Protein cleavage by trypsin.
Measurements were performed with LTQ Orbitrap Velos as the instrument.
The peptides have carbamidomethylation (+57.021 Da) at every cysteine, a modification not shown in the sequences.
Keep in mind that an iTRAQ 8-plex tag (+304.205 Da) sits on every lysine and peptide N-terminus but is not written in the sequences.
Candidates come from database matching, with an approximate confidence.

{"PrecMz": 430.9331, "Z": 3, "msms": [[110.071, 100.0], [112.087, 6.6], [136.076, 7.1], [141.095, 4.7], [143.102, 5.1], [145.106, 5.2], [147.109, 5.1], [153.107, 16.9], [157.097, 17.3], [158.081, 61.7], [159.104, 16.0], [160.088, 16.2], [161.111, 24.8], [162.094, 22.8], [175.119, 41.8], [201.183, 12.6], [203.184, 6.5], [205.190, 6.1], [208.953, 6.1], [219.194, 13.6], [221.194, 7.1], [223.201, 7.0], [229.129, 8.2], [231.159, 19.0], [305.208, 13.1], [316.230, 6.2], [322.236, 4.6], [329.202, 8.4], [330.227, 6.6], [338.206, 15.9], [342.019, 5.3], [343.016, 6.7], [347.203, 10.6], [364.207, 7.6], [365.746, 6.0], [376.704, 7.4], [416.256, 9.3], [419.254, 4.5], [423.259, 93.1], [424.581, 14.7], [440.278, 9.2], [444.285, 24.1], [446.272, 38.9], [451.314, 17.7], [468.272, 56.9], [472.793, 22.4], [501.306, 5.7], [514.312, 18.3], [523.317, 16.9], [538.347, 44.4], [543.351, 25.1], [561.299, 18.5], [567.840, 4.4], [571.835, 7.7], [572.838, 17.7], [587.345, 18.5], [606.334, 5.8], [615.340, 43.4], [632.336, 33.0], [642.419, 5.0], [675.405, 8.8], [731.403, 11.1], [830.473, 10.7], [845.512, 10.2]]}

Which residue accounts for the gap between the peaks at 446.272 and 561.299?
That is a gap of 115.027, so it matches aspartate (D) (residue mass 115.027).

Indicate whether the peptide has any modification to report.
No modification to report.

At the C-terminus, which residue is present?
R (arginine).

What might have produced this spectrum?
RVVADVTAR 99%

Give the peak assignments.
175.119 = y1 | 347.203 = y3 | 446.272 = y4 | 561.299 = y5 | 632.336 = y6 | 731.403 = y7 | 830.473 = y8 | 231.159 = b1^2 | 330.227 = b3^2 | 365.746 = b4^2 | 845.512 = b5 | 423.259 = b5^2 | 472.793 = b6^2 | 523.317 = b7^2 | 229.129 = y2-NH3 | 543.351 = b2-NH3 | 642.419 = b3-NH3 | 514.312 = b7-H2O^2 | 112.087 = imm. R-NH3

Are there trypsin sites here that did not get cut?
1, after R1.

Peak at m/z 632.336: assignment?
m/z: 632.336 | Ion: y6 | Description: the last 6 residues (ADVTAR), charge 1+

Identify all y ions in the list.
y1, y3, y4, y5, y6, y7 and y8.